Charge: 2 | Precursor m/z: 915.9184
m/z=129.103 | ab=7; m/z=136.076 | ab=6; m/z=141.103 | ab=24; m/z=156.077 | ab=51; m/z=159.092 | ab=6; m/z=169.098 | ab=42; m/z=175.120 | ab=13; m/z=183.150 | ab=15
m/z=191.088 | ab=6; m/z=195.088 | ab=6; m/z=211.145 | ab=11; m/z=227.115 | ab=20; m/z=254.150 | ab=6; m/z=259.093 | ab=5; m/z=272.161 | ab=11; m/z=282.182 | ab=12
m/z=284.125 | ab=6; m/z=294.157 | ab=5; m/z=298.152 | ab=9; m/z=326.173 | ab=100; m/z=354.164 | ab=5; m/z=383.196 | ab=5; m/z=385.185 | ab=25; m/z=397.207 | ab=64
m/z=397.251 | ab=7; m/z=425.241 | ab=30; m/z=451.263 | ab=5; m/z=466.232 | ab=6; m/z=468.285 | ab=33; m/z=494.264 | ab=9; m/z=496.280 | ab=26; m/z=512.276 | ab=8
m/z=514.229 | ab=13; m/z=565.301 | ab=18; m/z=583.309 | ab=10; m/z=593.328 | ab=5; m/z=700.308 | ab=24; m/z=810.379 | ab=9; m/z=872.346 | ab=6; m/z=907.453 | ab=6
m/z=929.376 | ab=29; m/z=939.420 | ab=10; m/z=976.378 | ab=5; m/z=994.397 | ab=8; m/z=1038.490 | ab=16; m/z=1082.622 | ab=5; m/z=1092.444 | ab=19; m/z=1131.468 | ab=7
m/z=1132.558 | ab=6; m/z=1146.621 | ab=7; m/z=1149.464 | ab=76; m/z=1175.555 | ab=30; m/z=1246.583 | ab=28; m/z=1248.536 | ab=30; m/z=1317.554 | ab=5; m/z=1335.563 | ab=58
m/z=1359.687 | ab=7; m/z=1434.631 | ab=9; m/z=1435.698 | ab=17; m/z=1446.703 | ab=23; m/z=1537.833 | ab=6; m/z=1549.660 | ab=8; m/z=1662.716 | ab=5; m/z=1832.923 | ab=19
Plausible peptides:
* APLDVSVGYGGDWESAAH, very strong
Mods: none
Calculated mass: 1829.8220 Da
Intensity explained: 71%
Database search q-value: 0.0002
Source protein: DNA polymerase I (polA2, A0ABY3Z8J2)
Organism: Streptomyces rimosus
Assigned peaks:
136.08  Y immonium
141.10  a2
156.08  y1
159.09  W immonium
169.10  b2
183.15  internal PL-CO
211.15  internal PL
227.12  y2
282.18  b3
298.15  y3
326.17  internal PLD
385.19  y4
397.21  b4
425.24  internal PLDV
468.29  a5
496.28  b5
512.28  internal PLDVS
514.23  y5
565.30  b6-H2O
583.31  b6
700.31  y6
872.35  y8
929.38  y9
1092.44  y10
1149.46  y11
1248.54  y12
1317.55  y13-H2O
1335.56  y13
1434.63  y14
1549.66  y15

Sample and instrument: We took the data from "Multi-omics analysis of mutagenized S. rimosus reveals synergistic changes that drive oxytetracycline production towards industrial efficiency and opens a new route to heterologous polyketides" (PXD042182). Species of origin: Streptomyces rimosus subsp. rimosus. Protein cleavage by trypsin. Acquisition was done on Q Exactive HF. Peaks come from MaxQuant's processed lists, in which most multiply charged fragments are given as 1+.